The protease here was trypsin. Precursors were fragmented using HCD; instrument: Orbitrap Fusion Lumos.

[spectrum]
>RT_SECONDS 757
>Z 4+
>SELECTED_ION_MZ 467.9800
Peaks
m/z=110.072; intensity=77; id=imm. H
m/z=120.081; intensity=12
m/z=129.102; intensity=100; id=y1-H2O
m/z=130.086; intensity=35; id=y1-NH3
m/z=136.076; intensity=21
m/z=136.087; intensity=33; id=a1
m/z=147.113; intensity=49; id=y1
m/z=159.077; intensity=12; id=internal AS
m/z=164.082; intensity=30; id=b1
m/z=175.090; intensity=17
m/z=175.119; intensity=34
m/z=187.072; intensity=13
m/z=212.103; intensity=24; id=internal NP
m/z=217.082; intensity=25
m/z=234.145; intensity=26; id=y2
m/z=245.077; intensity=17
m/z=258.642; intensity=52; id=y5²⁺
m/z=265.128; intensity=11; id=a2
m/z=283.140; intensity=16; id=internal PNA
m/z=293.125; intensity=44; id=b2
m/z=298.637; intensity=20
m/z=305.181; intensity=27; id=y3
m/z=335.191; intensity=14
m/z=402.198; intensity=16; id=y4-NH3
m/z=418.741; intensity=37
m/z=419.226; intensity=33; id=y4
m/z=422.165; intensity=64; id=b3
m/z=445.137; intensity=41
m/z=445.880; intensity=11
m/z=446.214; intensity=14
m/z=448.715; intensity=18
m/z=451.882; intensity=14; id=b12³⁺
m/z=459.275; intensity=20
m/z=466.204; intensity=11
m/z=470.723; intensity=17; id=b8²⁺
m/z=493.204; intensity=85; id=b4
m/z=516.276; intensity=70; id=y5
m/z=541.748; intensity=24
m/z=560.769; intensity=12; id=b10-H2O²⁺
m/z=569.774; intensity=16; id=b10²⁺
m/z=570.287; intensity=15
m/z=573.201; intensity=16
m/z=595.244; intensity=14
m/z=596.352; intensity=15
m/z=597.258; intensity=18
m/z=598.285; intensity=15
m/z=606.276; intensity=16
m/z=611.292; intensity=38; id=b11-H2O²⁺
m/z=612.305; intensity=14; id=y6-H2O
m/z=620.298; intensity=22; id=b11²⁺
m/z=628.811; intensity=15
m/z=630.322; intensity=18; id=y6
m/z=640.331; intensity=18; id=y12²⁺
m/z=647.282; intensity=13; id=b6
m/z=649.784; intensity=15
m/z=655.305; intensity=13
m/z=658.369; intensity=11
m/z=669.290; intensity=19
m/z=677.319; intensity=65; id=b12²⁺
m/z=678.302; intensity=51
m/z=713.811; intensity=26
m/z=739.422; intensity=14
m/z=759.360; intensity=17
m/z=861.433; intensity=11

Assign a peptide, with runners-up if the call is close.
[Delta:H(2)C(2)]-HEEAPGHRPTTNPNASK
Reliability: 0.85
Lower-ranked matches: something else 0.15

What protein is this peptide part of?
Cysteine and glycine-rich protein 1 (CSRP1, P21291), residues 92 to 108.